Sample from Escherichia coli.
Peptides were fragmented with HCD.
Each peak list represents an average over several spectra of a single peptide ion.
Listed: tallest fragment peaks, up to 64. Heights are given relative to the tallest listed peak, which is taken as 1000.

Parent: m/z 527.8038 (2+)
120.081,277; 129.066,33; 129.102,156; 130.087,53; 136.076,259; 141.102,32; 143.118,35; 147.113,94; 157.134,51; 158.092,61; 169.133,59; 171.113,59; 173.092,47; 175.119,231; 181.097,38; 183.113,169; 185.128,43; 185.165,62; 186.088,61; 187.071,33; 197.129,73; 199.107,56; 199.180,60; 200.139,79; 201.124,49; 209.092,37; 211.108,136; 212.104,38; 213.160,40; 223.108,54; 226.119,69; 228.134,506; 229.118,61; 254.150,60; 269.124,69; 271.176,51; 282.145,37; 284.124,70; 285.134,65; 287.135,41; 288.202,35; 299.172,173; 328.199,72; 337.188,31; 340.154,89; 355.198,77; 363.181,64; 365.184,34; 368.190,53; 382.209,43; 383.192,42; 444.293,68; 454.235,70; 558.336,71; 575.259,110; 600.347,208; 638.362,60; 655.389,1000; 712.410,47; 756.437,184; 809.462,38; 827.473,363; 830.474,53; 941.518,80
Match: LNATPNGVIR
Confidence: 99%
Alternative assignments: none
Modified residues: none
Protein: Cytosol non-specific dipeptidase (pepD, P15288)
Order not shown by the fragments: G7-V8
Annotation: 655.389 (y6), 228.134 (b2), 827.473 (y8), 175.119 (y1), 756.437 (y7), 299.172 (b3), 211.108 (b2-NH3), 941.518 (y9), 200.139 (a2), 328.199 (y6++), 558.336 (y5), 269.124 (int. PNG), 444.293 (y4), 185.165 (int. VI-CO), 186.088 (int. NA), 158.092 (y1-NH3), 638.362 (y6-NH3), 171.113 (int. TP-CO), 199.107 (int. TP), 368.190 (int. PNGV), 271.176 (a3), 173.092 (int. AT), 382.209 (b4-H2O), 383.192 (b4-NH3), 287.135 (int. NAT), 213.160 (int. VI), 809.462 (y8-H2O), 212.104 (int. PN), 181.097 (int. TP-H2O), 282.145 (b3-NH3), 288.202 (y2)